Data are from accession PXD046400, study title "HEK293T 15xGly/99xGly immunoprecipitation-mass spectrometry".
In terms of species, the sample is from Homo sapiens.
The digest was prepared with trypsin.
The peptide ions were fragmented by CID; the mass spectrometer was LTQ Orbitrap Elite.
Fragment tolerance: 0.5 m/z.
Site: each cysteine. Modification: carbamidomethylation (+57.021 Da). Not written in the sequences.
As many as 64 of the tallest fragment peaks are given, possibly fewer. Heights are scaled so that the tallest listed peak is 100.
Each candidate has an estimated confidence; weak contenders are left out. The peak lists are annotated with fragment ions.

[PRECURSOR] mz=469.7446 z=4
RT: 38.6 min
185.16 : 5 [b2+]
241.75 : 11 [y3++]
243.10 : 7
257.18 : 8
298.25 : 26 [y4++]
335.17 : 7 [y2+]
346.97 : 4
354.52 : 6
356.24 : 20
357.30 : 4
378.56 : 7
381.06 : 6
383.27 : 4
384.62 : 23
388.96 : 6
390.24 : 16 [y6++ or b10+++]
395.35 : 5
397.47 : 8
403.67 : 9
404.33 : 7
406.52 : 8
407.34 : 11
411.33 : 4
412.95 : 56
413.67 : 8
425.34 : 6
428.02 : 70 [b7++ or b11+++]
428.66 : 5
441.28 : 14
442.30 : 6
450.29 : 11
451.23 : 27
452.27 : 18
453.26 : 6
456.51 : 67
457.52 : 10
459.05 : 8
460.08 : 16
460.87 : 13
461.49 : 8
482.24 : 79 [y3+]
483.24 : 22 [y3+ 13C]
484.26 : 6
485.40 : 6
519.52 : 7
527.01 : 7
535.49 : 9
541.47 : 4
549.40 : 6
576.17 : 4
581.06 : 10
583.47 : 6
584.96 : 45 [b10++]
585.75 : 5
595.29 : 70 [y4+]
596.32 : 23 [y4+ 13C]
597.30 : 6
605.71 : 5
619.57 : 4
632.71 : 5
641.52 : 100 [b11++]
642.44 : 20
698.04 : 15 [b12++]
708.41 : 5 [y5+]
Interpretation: AIKEHKM(+15.99)DQAIIFCR
Match probability: 0.98
Molecular formula: C81H134N24O23S2; Monoisotopic mass: 1874.9495 Da; Matched intensity: 48%; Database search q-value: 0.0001; Source protein: ATP-dependent RNA helicase DDX1 (DDX1, Q92499); Precursor neutral mass: 1874.949 Da; Order not fixed by the main ion series: A1-I2, K3-A10, C14-R15